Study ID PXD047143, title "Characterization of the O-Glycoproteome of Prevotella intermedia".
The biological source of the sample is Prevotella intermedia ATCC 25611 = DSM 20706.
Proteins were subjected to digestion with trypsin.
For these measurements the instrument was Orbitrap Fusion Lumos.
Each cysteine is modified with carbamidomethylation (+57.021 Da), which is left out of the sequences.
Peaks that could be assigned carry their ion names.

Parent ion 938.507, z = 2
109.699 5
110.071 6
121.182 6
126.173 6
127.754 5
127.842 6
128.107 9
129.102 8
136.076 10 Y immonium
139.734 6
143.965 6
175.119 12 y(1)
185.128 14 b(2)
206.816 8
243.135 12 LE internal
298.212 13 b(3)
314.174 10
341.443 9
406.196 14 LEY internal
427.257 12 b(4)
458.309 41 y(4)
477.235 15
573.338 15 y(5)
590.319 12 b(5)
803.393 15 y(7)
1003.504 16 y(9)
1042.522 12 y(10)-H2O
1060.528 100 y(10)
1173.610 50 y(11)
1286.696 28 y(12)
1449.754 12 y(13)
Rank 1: AILEYLIGSLDDDGLLR (0.99)
PTMs: none
Calculated mass: 1874.9989 Da
Backbone bonds with an ion: 11 of 16
From protein: RNA polymerase sigma-54 factor (rpoN, A0A2G8IA13)
Neutral mass: 1874.999 Da
Residues the ladder does not order: A1-I2, S9-L10, G14-L16